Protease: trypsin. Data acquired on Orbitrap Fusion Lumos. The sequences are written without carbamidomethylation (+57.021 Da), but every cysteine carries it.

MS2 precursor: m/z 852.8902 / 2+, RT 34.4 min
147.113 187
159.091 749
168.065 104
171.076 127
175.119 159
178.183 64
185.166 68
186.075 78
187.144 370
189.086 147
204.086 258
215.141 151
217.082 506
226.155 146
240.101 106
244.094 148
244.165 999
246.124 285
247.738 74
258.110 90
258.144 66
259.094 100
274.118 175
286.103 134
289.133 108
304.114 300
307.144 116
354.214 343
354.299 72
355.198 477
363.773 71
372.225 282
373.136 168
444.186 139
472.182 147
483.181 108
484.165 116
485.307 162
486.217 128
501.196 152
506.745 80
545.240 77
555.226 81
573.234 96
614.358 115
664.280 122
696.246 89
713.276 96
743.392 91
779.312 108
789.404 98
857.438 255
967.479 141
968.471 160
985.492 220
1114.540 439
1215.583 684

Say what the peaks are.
{"y1": 147.113, "y2": 244.165, "y3": 372.225, "y4": 485.307, "y6": 743.392, "y7": 857.438, "y8": 985.492, "y9": 1114.540, "y10": 1215.583, "b2": 217.082, "b3": 304.114, "y2-H2O": 226.155, "y3-H2O": 354.214, "y3-NH3": 355.198, "y8-H2O": 967.479, "y8-NH3": 968.471, "b3-H2O": 286.103, "b4-H2O": 472.182, "b5-H2O": 573.234, "a2": 189.086, "int(NE)": 244.094, "int(SW-CO)": 246.124, "int(EQ)": 258.110, "int(EE)": 259.094, "int(SW)": 274.118, "int(NEE)": 373.136, "int(NEEI)": 486.217, "int(EQNE)": 501.196, "imm W": 159.091}

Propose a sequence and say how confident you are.
- TDSWTEQNEEIQPK (0.99)

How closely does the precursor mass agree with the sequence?
The calculated m/z comes out at 852.8892, for an error of +1.2 ppm.

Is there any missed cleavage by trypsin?
No missed cleavages.

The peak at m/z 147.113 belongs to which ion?
It is y1 at m/z 147.113: the last residue (K), charge 1+.